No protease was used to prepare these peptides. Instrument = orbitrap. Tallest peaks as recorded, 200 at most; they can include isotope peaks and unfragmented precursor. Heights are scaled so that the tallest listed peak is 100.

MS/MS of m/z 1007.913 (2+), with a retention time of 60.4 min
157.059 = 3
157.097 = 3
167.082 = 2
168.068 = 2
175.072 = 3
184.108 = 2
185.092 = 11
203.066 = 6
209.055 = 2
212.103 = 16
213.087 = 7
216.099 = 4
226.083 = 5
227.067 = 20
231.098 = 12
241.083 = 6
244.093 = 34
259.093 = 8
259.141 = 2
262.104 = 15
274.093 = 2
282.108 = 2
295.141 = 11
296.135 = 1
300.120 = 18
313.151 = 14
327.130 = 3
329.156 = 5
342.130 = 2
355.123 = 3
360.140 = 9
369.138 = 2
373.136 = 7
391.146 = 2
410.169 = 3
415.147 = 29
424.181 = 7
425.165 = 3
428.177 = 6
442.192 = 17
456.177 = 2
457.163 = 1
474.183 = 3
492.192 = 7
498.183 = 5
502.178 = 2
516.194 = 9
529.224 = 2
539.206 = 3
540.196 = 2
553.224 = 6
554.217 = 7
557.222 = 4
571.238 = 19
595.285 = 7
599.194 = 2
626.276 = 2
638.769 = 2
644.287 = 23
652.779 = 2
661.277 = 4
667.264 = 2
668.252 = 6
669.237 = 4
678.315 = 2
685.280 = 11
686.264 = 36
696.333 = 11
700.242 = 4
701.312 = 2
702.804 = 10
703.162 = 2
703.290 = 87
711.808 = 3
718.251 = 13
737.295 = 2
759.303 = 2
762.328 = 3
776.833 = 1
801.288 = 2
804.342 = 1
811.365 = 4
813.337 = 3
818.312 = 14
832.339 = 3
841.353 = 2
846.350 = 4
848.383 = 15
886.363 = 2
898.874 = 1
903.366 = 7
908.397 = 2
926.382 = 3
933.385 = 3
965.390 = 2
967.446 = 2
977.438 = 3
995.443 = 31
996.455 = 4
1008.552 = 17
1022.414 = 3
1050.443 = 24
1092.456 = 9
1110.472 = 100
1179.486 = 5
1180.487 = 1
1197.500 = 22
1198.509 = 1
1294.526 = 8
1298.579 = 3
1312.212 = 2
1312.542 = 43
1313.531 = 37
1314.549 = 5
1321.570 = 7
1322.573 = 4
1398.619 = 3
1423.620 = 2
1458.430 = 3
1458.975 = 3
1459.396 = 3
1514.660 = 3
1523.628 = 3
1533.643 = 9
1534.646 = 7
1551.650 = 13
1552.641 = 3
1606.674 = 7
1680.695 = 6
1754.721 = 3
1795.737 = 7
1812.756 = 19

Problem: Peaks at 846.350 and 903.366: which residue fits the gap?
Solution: Difference 57.016, in line with glycine (G) (residue mass 57.021).

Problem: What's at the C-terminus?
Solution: N, that is, asparagine.

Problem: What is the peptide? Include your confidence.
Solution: SDPSDDTKGFFDPNTEEN, 0.99

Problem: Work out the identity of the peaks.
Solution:
262.104 → y2 +EN
391.146 → y3 +E
492.192 → y4 +T
703.290 → y6 +PN
818.312 → y7 +D
965.390 → y8 +F
1398.619 → y12
1812.756 → y16
203.066 → b2 +SD
300.120 → b3 +P
502.178 → b5 +SD
718.251 → b7 +DT
846.350 → b8 +K
903.366 → b9 +G
1050.443 → b10 +F
1197.500 → b11 +F
1312.542 → b12 +D
1523.628 → b14 +PN
762.328 → b14++
244.093 → y2-H2O
373.136 → y3-H2O
474.183 → y4-H2O
685.280 → y6-H2O
686.264 → y6-NH3
801.288 → y7-NH3
1795.737 → y16-NH3
282.108 → b3-H2O
369.138 → b4-H2O
599.194 → b6-H2O
700.242 → b7-H2O
1179.486 → b11-H2O
1294.526 → b12-H2O
1606.674 → b15-H2O
804.342 → b15-NH3++
933.385 → b17-NH3++
175.072 → a2
157.097 → internal-PS-CO
167.082 → internal-PS-H2O
184.108 → internal-PN-CO
185.092 → internal-PS
212.103 → internal-PN
213.087 → internal-DP
216.099 → internal-NT
231.098 → internal-TE
241.083 → internal-EE-H2O
259.093 → internal-EE
295.141 → internal-PNT-H2O
313.151 → internal-PNT
327.130 → internal-DPN
342.130 → internal-TEE-H2O
360.140 → internal-TEE
410.169 → internal-FFD
415.147 → internal-DPSD
428.177 → internal-DPNT
442.192 → internal-PNTE
516.194 → internal-PSDDT
571.238 → internal-PNTEE
644.287 → internal-PSDDTK
1180.487 → b11-H2O isotope
1198.509 → b11 isotope

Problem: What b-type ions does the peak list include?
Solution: b2, b3, b5, b7, b8, b9, b10, b11, b12 and b14.

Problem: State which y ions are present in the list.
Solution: y2, y3, y4, y6, y7, y8, y12 and y16.